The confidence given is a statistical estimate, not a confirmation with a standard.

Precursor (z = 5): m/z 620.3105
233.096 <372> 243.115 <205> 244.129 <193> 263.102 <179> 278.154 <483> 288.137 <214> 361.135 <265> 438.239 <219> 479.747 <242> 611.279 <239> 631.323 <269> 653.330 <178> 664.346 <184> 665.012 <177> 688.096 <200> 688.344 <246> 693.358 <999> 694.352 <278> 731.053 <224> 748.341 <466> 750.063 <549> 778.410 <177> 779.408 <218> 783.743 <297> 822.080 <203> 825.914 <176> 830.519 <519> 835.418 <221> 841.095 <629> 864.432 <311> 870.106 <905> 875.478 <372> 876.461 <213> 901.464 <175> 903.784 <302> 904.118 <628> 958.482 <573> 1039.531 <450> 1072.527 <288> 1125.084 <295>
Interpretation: GVMTTSGDTGLSVIRAHDVQNPLHFGEMK [secure, 99%]
PTMs: none; Formula: C132H213N39O43S2; Calculated mass: 3096.5121 Da; Error: +1.3 ppm; Share of listed intensity explained: 66%; Backbone bonds with an ion: 16 of 28; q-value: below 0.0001; Source protein: Nuclear pore membrane glycoprotein 210 (Nup210, Q9QY81); Organism: Mus musculus; Precursor neutral mass: 3096.516 Da
Peak assignments: 233.096 internal MT, 278.154 y2, 288.137 b3, 361.135 internal TSGD, 479.747 y8++, 611.279 y5, 631.323 y16+++, 664.346 y17+++, 693.358 y18+++, 731.053 y19+++, 748.341 y6, 750.063 y20+++, 783.743 y21+++, 822.080 y22+++, 841.095 y23+++, 870.106 y24+++, 903.784 y25+++, 904.118 y25+++ isotope, 958.482 y8, 1039.531 y18++, 1072.527 y9

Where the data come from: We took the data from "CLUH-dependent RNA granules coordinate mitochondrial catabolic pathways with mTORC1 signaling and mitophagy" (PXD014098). The sample analysed here came from Mus musculus. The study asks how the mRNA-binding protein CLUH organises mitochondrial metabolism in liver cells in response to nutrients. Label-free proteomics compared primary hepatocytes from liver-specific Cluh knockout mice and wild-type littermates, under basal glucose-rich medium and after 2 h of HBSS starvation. Sample details: material: primary hepatocytes; genotype: liver-specific Cluh knockout. Digestion: trypsin. Acquired on Q Exactive with HCD.